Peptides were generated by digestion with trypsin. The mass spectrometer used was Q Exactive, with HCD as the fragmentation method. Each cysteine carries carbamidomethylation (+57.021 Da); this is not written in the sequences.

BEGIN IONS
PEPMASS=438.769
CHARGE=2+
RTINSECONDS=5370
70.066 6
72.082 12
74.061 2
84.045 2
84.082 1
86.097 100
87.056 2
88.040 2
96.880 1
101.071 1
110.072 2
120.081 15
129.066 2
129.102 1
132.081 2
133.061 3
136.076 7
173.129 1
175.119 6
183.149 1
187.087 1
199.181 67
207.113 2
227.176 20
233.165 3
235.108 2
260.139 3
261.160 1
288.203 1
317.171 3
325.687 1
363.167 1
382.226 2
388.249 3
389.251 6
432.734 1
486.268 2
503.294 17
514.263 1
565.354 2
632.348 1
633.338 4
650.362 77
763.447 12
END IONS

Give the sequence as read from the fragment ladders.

Neutral mass 875.523 Da (precursor m/z 438.769, 2+).

y series, reading in from the C-terminus, initial value water plus a proton (19.018):
y1 175.119: +156.101 = R
y2 288.203: +113.084 = L/I
y3 389.251: +101.048 = T
y4 503.294: +114.043 = N
y5 650.362: +147.068 = F
y6 763.447: +113.085 = L/I
From the final y ion to the whole peptide (MH+): 113.08 = L/I

Matched peptide: LLFNTLR. Calculated mass: 875.523 Da. The masses do not tell L from I, so that choice is not read from the ladders.

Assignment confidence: near certain, 99%
Fragment assignments: 175.119 (y1); 288.203 (y2); 389.251 (y3); 503.294 (y4); 650.362 (y5); 325.687 (y5++); 763.447 (y6); 382.226 (y6++); 227.176 (b2); 486.268 (y4-NH3); 632.348 (y5-H2O); 633.338 (y5-NH3); 317.171 (y5-NH3++); 199.181 (a2); 233.165 (int(LF-CO)); 261.160 (int(LF)); 363.167 (int(FNT)); 74.061 (immonium T); 86.097 (immonium L/I); 87.056 (immonium N); 120.081 (immonium F)